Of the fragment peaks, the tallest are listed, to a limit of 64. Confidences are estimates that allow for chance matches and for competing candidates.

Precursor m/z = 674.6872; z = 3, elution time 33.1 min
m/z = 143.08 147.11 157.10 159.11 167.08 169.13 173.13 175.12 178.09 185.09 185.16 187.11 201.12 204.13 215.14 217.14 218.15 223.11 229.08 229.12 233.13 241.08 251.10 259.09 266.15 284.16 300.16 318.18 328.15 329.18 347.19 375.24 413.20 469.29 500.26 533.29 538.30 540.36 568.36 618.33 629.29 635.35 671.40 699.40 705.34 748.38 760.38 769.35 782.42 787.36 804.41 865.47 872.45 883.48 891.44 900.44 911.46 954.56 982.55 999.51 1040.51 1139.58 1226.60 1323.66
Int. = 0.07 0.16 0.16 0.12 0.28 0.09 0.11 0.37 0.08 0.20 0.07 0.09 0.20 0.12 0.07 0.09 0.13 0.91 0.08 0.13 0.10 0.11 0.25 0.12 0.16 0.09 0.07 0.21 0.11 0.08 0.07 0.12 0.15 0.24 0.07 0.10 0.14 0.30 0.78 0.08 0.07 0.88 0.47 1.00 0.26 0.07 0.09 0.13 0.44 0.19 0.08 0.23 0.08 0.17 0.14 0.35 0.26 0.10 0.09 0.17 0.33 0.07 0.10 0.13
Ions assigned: [(175.12, "y1 +R"), (375.24, "y3 +TV"), (538.30, "y4 +Y"), (635.35, "y5 +P"), (318.18, "y5++"), (782.42, "y6 +F"), (911.46, "y7 +E"), (1040.51, "y8 +E"), (1139.58, "y9 +V"), (1226.60, "y10 +S"), (1323.66, "y11 +P"), (469.29, "b5"), (568.36, "b6 +V"), (699.40, "b7 +M"), (883.48, "b9 +PS"), (982.55, "b10 +V"), (618.33, "y5-NH3"), (865.47, "b9-H2O"), (540.36, "a6"), (671.40, "a7"), (954.56, "a10"), (143.08, "int(AA)"), (157.10, "int(PS-CO)"), (159.11, "int(SV-CO)"), (167.08, "int(PS-H2O)"), (173.13, "int(TV-CO)"), (185.09, "int(PS)"), (187.11, "int(SV)"), (201.12, "int(TV)"), (229.12, "int(VE)"), (241.08, "int(EE-H2O)"), (259.09, "int(EE)"), (266.15, "int(PSV-H2O)"), (284.16, "int(PSV)"), (413.20, "int(PSVE)")]
Top candidate: RGIAAVMPSVEEFPYTVR 0.99
Error: -0.3 ppm
Explained intensity: 67%
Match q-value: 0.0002
From protein: Polyribonucleotide nucleotidyltransferase (pnp, A0ABR9Z6Z0)
Residues: 410-427
Precursor neutral mass: 2021.040 Da
Residues the ladder does not order: R1-A5, T16-V17

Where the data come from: The specimen is from Vibrio anguillarum. Protein digestion was performed with trypsin. Instrument: Q Exactive (fragmentation by HCD).